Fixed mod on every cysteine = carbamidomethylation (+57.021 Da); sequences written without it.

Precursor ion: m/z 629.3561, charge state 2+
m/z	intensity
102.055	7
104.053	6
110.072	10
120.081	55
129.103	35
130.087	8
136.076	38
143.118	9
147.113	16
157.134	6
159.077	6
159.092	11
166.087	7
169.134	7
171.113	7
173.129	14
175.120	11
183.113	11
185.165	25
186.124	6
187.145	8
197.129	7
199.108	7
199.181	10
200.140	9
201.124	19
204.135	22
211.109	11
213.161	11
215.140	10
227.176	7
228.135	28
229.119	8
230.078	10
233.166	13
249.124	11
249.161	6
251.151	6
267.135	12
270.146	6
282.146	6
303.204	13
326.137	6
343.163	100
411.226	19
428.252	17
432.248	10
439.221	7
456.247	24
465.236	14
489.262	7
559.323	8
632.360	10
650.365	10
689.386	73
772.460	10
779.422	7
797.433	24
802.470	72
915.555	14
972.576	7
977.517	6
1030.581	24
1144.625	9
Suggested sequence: INDILGSIEVGK
Probability: 99%
Modifications: none
Molecular formula: C55H96N14O19
Precursor error: +0.0 ppm
Backbone bonds with an ion: 10 of 11
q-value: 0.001
Measured neutral mass: 1256.698 Da
Fragment annotation: 147.113 (y1 +K); 204.135 (y2 +G); 303.204 (y3 +V); 432.248 (y4 +E); 632.360 (y6 +SI); 689.386 (y7 +G); 802.470 (y8 +L); 915.555 (y9 +I); 1030.581 (y10 +D); 1144.625 (y11 +N); 228.135 (b2 +IN); 343.163 (b3 +D); 456.247 (b4 +I); 129.103 (y1-H2O); 130.087 (y1-NH3); 186.124 (y2-H2O); 211.109 (b2-NH3); 326.137 (b3-NH3); 439.221 (b4-NH3); 200.140 (a2); 428.252 (a4); 143.118 (LG-CO internal); 171.113 (LG internal); 173.129 (SI-CO internal); 183.113 (SI-H2O internal); 199.181 (IL-CO internal); 201.124 (SI internal); 227.176 (IL internal); 229.119 (DI internal); 230.078 (ND internal); 102.055 (imm E)

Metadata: Recorded for this sample: organism: mouse cecal microbiota; treatment: 100% U-13C glucose labelling; medium: deoxygenated M9 medium with 0.3 g/L sodium thioglycolate; setting: anaerobic incubation. Peptides were produced with trypsin as the protease. Measured on Orbitrap Fusion Lumos (HCD).